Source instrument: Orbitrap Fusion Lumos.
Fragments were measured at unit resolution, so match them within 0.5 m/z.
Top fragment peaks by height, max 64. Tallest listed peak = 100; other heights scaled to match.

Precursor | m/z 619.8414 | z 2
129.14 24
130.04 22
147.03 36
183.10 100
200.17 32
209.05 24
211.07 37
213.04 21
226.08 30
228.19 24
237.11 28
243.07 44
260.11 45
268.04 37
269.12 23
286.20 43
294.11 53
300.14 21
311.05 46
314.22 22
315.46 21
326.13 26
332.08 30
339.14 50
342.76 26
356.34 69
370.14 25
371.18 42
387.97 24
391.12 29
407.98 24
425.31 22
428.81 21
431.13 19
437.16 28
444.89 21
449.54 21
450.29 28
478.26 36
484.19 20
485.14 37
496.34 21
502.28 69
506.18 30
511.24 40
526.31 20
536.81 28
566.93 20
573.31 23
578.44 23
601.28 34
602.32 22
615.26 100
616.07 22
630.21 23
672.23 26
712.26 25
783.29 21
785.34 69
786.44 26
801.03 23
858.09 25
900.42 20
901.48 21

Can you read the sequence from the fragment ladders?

The uncharged mass of the precursor at m/z 619.8414 (2+) is 1237.668 Da.

Reading from the C-terminal end, the y series starts at water plus a proton (19.018):
y1 147.03: +128.01 = K/Q
y2 260.11: +113.08 = L/I
y4 502.28: +242.17 = possibly E + L/I, or K/Q + N
y5 615.26: +112.98 = L/I
y7 785.34: +170.08 = possibly A + V, or G + L/I
y8 900.42: +115.08 = D
Gap between the last y ion and the whole peptide (MH+): 338.26 = a stretch that the mass alone does not identify

b series, reading in from the N-terminus, initial value a proton (1.007):
b2 226.08: +225.07 = possibly K/Q + P
b3 339.14: +113.06 = L/I
b5 511.24: +172.10 = possibly A + T, or D + G

Given the precursor mass, the b ion at 511.24 and the y ion at 785.34 break bonds that are 56.90 apart: G
Given the precursor mass, the b ion at 511.24 and the y ion at 615.26 break bonds that are 113.18 apart: L/I

Together the steps give (225.07 Da)LDGLL(242.17 Da)L(K/Q), with each open stretch written as its mass. Any L could be I.

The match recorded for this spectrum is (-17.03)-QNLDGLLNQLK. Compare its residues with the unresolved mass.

(-17.03)-QN accounts for the 225.07 gap (calc. 225.075).
NQ accounts for the 242.17 gap (calc. 242.102).
Whole peptide: calculated 1237.667 Da, measured 1237.668.

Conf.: 0.99
Interpreted peaks: 147.03 [y1 +K]; 260.11 [y2 +L]; 502.28 [y4 +NQ]; 615.26 [y5 +L]; 785.34 [y7 +GL]; 900.42 [y8 +D]; 226.08 [b2 +(-17.03)-QN]; 339.14 [b3 +L]; 511.24 [b5 +DG]; 129.14 [y1-H2O]; 370.14 [y3-H2O]; 484.19 [y4-H2O]; 209.05 [b2-NH3]; 437.16 [b4-NH3]; 311.05 [a3]; 616.07 [y5 isotope]; 786.44 [y7 isotope]